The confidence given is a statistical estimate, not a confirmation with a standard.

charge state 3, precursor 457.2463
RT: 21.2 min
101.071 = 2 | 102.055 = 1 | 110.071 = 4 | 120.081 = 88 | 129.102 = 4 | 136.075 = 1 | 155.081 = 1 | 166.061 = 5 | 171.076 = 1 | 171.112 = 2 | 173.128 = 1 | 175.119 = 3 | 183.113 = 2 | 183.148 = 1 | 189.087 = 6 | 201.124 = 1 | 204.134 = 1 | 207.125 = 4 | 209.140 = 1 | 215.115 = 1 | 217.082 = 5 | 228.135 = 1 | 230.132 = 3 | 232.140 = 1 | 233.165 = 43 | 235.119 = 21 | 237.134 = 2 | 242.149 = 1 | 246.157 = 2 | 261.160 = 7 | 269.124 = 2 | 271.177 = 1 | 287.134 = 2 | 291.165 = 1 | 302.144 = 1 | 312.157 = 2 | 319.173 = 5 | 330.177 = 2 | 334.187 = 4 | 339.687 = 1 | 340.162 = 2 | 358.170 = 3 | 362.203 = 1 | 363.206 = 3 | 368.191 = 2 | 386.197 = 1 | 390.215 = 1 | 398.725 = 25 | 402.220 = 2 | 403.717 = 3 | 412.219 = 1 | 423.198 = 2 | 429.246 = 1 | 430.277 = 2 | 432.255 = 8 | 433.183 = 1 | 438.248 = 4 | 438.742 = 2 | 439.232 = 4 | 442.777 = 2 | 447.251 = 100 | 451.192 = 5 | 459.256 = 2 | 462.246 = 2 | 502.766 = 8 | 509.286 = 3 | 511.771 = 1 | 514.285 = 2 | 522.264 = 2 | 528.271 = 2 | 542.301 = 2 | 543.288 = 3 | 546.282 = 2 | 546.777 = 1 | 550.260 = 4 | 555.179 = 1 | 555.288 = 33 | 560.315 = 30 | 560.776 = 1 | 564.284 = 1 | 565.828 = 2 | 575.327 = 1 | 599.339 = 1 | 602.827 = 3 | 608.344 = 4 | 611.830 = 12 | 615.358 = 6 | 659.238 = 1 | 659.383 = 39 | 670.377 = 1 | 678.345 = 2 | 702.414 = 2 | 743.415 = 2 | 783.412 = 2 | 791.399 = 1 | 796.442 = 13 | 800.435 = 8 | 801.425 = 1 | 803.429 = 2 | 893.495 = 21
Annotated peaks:
175.12	y1 +R
232.14	y2 +G
319.17	y3 +S
432.26	y4 +I
560.32	y5 +Q
659.38	y6 +V
796.44	y7 +H
398.73	y7 2+
893.50	y8 +P
447.25	y8 2+
511.77	y9 2+ +E
555.29	y10 2+ +S
611.83	y11 2+ +L
261.16	b2 +FL
215.12	y2-NH3
302.14	y3-NH3
542.30	y5-H2O
543.29	y5-NH3
390.22	y7-NH3 2+
438.25	y8-H2O 2+
438.74	y8-NH3 2+
502.77	y9-H2O 2+
546.28	y10-H2O 2+
546.78	y10-NH3 2+
602.83	y11-H2O 2+
330.18	b3-H2O
233.17	a2
173.13	int. LS-CO
183.11	int. LS-H2O
189.09	int. SE-CO
201.12	int. LS
207.13	int. PH-CO
209.14	int. HV-CO
217.08	int. SE
228.14	int. VQ
235.12	int. PH
237.13	int. HV
242.15	int. QI
334.19	int. PHV
451.19	int. SEPH
462.25	int. PHVQ
575.33	int. PHVQI
101.07	Q immonium
102.06	E immonium
110.07	H immonium
120.08	F immonium
Shortlist:
  FLSEPHVQISGR (confidence 0.50)
  FLSEPHVQLSGR (confidence 0.50)
Observed mass: 1368.717 Da

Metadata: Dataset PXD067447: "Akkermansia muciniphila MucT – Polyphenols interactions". Organism(s): Akkermansia muciniphila ATCC BAA-835. The sample: strain: MucT (ATCC BAA-835); material: cells; medium: basal medium; treatment: vehicle control; time: 21 h. Proteolysis was carried out with trypsin. Fragmentation: HCD; instrument: Orbitrap Exploris 480.